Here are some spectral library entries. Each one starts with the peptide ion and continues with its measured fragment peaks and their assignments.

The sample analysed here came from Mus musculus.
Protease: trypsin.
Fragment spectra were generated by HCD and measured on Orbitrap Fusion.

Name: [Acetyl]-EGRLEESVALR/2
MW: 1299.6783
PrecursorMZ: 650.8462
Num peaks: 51
120.08 7
129.10 15
136.07 9
157.13 5
158.09 15 y1-NH3+
158.54 5
173.45 28
175.12 86 y1+
193.06 10
211.07 8 b2-H2O+
226.15 6
229.08 4 b2+
259.18 11
271.17 15 y2-NH3+
288.20 6 y2+
330.14 5
332.14 10
342.22 6 y3-NH3+
350.14 6
359.24 12 y3+
368.16 11 b3-NH3+
385.18 13 b3+
463.23 7
481.23 7
507.25 7 b9++
545.34 21 y5+
548.32 5
565.32 48 y10++
592.32 31
616.28 7
621.34 10
621.83 7
627.31 8 b5+
633.33 14
633.82 6
634.29 17
641.84 100 p-H2O++
674.38 34 y6+
728.35 6
756.36 12 b6+
803.43 36 y7+
825.38 11 b7-H2O+
843.40 15
914.46 11 a8+
916.51 38 y8+
942.45 20 b8+
985.50 7
1013.49 34 b9+
1098.59 19
1099.56 10
1126.57 11 b10+
Estimated probability: 0.90